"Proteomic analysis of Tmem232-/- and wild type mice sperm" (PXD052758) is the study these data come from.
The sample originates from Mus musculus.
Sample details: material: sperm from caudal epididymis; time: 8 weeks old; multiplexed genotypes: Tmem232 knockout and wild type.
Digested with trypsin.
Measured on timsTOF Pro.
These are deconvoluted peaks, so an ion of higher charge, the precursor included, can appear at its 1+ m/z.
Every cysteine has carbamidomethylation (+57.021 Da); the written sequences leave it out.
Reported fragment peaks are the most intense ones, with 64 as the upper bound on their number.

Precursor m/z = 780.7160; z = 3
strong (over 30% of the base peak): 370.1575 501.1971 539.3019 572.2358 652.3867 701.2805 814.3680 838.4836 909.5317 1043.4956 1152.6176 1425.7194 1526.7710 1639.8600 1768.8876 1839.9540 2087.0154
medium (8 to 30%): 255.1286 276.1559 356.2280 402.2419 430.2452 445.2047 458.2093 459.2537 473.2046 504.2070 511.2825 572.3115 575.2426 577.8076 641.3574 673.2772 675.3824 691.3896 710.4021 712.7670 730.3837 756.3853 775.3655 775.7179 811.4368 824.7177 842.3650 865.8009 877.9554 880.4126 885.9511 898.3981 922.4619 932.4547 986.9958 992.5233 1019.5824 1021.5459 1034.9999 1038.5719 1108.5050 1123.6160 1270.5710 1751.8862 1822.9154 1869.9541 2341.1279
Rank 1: [Delta:H(2)C(2)]-VEDMAELTCLNEASVLHNLR [0.90]
Modified residues: an acetaldehyde adduct on the N-terminus
Explained intensity: 69%
Backbone bonds with an ion: 14 of 19
From protein: Myosin-11 (Myh11, O08638)
Protein positions: 87-106
Species: Mus musculus
Neutral mass: 2339.126 Da
Residues whose order the peaks leave open: V1-E2, C9-L10, S14-V15, N18-R20
What each peak is: 370.1575 -> b3, 402.2419 -> y3, 473.2046 -> a4, 501.1971 -> b4, 504.2070 -> internal-ELTC, 511.2825 -> y9-NH3++, 539.3019 -> y4, 572.2358 -> b5, 652.3867 -> y5, 701.2805 -> b6, 811.4368 -> y14-H2O++, 814.3680 -> b7, 838.4836 -> y7, 909.5317 -> y8, 1021.5459 -> y9-NH3, 1034.9999 -> y18-NH3++, 1038.5719 -> y9, 1043.4956 -> y18++, 1152.6176 -> y10, 1425.7194 -> y12, 1526.7710 -> y13, 1639.8600 -> y14, 1751.8862 -> y15-NH3, 1768.8876 -> y15, 1822.9154 -> y16-NH3, 1839.9540 -> y16